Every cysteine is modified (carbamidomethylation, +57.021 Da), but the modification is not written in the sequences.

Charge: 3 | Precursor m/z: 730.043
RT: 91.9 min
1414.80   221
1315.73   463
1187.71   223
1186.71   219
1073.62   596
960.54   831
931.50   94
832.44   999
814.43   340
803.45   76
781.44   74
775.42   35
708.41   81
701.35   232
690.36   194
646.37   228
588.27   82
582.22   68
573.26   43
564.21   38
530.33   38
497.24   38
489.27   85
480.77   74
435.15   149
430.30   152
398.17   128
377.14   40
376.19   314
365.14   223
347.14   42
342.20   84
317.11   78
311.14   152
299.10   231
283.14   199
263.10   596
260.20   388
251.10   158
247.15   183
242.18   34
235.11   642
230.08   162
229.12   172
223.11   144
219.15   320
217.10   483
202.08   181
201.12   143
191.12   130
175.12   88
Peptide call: FDNSYFVELLKGESEGLLK (0.99)
Mods: none; Chemical formula: C101H154N22O32; Share of listed intensity explained: 83%; Residues whose order the peaks leave open: F1-D2, S4-Y5, S14-E15, G16-L17, L18-K19
Peak assignments:
260.20  y2
430.30  y4
646.37  y6
775.42  y7
832.44  y8
960.54  y9
480.77  y9 2+
1073.62  y10
1186.71  y11
1315.73  y12
1414.80  y13
781.44  y14 2+
263.10  b2
377.14  b3
242.18  y2-H2O
814.43  y8-H2O
235.11  a2
201.12  VE-CO internal
202.08  NS internal
219.15  FV-CO internal
223.11  SY-CO internal
229.12  VE internal
230.08  DN internal
247.15  FV internal
251.10  SY internal
283.14  YF-CO internal
299.10  DNS-H2O internal
311.14  YF internal
317.11  DNS internal
342.20  VEL internal
347.14  NSY-H2O internal
365.14  NSY internal
376.19  FVE internal
398.17  SYF internal
497.24  SYFV internal
1187.71  y11 M+1

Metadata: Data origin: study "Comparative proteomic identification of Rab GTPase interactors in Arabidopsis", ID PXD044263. Sample organism: Arabidopsis thaliana. Conditions of this sample: strain: Col-0; material: roots; treatment: naphthyl acetic acid; dose: 5 µM; time: 3 days after treatment (17 days growth); medium: 0.3x Murashige and Skoog, 1% sucrose, liquid; extract: anti-GFP co-immunoprecipitation of crosslinked microsomes. Protein digestion was performed with trypsin. The instrument in this experiment was Q Exactive.